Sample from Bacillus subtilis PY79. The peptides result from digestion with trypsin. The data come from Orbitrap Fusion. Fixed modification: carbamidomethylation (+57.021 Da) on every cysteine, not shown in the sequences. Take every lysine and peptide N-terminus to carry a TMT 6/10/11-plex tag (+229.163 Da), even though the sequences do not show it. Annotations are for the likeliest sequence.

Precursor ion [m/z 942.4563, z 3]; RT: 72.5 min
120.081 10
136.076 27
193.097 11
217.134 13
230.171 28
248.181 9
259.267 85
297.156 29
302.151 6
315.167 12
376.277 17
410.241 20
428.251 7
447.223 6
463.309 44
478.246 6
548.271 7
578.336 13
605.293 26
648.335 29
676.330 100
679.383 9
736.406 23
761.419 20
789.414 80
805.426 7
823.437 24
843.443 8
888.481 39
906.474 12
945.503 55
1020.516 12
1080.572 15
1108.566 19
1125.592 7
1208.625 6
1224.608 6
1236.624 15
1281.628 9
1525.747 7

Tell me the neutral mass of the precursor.
In daltons, 2824.347, from (m/z − 1.00728) × 3.

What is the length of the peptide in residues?
The peptide has 23 residues.

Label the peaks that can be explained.
376.277 (y1 +K), 463.309 (y2 +S), 578.336 (y3 +D), 679.383 (y4 +T), 736.406 (y5 +G), 823.437 (y6 +S), 447.223 (b2 +GC), 548.271 (b3 +T), 605.293 (b4 +G), 676.330 (b5 +A), 789.414 (b6 +I), 888.481 (b7 +V), 945.503 (b8 +G), 1108.566 (b9 +Y), 1236.624 (b10 +Q), 805.426 (y6-H2O), 906.474 (y7-CH4SO), 1020.516 (y8-CH4SO), 1224.608 (y10-CH4SO), 1281.628 (y11-CH4SO), 1525.747 (y13-CH4SO), 648.335 (a5), 761.419 (a6), 1080.572 (a9), 1208.625 (a10), 302.151 (int(PFG)), 120.081 (imm(F)), 136.076 (imm(Y)), 230.171 (cleaved tag)

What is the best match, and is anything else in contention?
* GCTGAIVGYQPFGGFNM(+15.99)SGTDSK, almost certain

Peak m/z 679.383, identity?
mz=679.383; ion=y4; description=the last 4 residues (TDSK), charge 1+

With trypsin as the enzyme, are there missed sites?
No, none.